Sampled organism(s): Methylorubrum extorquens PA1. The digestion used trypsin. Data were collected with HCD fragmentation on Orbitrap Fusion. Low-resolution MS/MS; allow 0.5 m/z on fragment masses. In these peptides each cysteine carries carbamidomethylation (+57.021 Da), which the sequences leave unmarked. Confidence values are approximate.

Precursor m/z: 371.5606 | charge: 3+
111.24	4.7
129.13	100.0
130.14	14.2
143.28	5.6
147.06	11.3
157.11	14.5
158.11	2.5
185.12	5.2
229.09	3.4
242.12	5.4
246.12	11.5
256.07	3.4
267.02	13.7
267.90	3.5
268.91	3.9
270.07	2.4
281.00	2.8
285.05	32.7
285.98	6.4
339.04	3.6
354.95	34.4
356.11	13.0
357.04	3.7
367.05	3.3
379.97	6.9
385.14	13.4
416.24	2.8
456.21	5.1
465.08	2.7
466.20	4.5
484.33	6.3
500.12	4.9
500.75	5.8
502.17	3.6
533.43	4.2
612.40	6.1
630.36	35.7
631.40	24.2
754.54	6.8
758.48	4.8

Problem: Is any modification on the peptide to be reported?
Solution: Modifications to report: none.

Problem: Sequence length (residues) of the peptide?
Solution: A total of 11 residues.

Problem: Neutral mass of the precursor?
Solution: 1111.660 Da [(m/z − 1.00728) × 3].

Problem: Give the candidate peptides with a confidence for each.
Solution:
* IAGLKPGTEVK | 99%

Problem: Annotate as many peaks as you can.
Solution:
129.13,y1-H2O
630.36,y6
157.11,a2
267.02,y5 2+
246.12,y2
147.06,y1
185.12,b2
758.48,y7
229.09,y2-NH3

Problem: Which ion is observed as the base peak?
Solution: m/z 129.13 is identified as y1-H2O, representing the last residue (K), charge 1+ after loss of water.

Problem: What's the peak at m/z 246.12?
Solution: m/z: 246.12 | Ion: y2 | Description: the last 2 residues (VK), charge 1+

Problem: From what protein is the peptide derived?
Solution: Probable periplasmic serine endoprotease DegP-like (degP, A0A1P8QMN7), residues 363 to 373 (not unique: other genes encoding it, 4).

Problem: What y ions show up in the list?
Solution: y1, y2, y5, y6 and y7.